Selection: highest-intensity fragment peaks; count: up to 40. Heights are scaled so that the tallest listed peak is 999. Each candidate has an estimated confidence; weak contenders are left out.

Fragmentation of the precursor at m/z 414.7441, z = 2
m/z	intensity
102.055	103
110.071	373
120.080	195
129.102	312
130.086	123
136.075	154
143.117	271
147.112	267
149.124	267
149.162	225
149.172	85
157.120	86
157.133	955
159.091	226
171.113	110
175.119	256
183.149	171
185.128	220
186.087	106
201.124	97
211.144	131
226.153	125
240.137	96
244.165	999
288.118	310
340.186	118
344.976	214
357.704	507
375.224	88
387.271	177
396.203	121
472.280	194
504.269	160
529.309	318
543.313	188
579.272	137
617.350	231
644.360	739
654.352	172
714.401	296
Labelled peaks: {"y2": 244.165, "a2": 157.133, "y6": 644.360, "y1-18": 129.102, "int. TAD": 288.118, "y1": 147.112, "b2": 185.128, "y4": 472.280, "y5": 543.313, "y2-18": 226.153, "y1-17": 130.086}
Best match: ALTADLPK (0.99)
Formula: C37H65N9O12; Precursor error: -2.0 ppm; Bonds covered: 5 of 7; Protein match: FERM, ARHGEF and pleckstrin domain-containing protein 2 (FARP2, O94887); Neutral mass: 827.474 Da; Order not shown by the fragments: A1-L2, D5-L6

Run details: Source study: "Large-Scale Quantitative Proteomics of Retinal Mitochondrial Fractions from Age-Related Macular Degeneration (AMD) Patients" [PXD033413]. Taxon: Homo sapiens. Experimental condition: material: retinal pigment epithelium, organelle-enriched fraction; clinical group: no AMD (Minnesota Grading System stage 1). The protease here was trypsin. Spectra were acquired on Orbitrap Fusion Lumos.